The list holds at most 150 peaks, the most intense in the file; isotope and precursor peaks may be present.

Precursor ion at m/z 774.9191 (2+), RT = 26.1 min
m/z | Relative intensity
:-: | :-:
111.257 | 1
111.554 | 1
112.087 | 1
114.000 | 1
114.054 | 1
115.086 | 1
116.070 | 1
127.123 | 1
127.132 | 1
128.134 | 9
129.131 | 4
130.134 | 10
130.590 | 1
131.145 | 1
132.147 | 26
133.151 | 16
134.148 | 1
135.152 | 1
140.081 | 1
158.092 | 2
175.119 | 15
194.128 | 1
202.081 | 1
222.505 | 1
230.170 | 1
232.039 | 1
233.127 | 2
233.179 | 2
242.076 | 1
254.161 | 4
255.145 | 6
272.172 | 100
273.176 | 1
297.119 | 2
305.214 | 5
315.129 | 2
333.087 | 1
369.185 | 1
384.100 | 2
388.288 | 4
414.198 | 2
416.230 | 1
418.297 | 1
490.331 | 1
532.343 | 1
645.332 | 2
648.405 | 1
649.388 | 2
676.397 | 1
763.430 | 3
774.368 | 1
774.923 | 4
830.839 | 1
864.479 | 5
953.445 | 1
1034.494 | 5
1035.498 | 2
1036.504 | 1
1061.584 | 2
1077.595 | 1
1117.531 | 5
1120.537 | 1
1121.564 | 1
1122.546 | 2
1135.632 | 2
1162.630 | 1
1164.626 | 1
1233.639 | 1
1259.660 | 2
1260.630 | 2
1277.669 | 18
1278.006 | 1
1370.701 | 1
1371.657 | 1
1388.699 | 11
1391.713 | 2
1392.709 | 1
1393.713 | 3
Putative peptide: (ac)-ASNVTNK(tmtpro)TDPR
How sure: high, 99%
Alternative assignments: nothing close
PTMs: acetylation on the N-terminus and a TMTpro tag on K7; Molecular formula: C58[13C]7H110N18[15N]2O23; Monoisotopic mass: 1547.8228 Da; Precursor mass error: +0.5 ppm; Cleavages seen: 7 of 10; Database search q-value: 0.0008
Peaks accounted for: y1 175.119 | y2 272.172 | y7 1135.632 | b1 114.054 | b3 315.129 | b4 414.198 | b7 1061.584 | b8 1162.630 | b9 1277.669 | y1-NH3 158.092 | y2-H2O 254.161 | y2-NH3 255.145 | y3-H2O 369.185 | b3-H2O 297.119 | b9-H2O 1259.660 | b9-NH3 1260.630 | internal SN 202.081 | internal NK(tmtpro)TD 763.430 | imm(R-NH3) 112.087 | whole tag 305.214 | tag reporter 127.123 | tag reporter 127.132 | tag reporter 128.134 | tag reporter 129.131 | tag reporter 130.134 | tag reporter 131.145 | tag reporter 132.147 | tag reporter 133.151 | tag reporter 134.148 | tag reporter 135.152 | y2 isotope 273.176

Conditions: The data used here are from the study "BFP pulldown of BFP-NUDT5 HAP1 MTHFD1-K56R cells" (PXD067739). Material from Homo sapiens was analysed. Recorded for this sample: strain: HAP1; material: cells; genotype: MTHFD1 K56R; extract: BFP pulldown. For digestion, trypsin was used. Spectra from Orbitrap Fusion Lumos, fragmentation method HCD.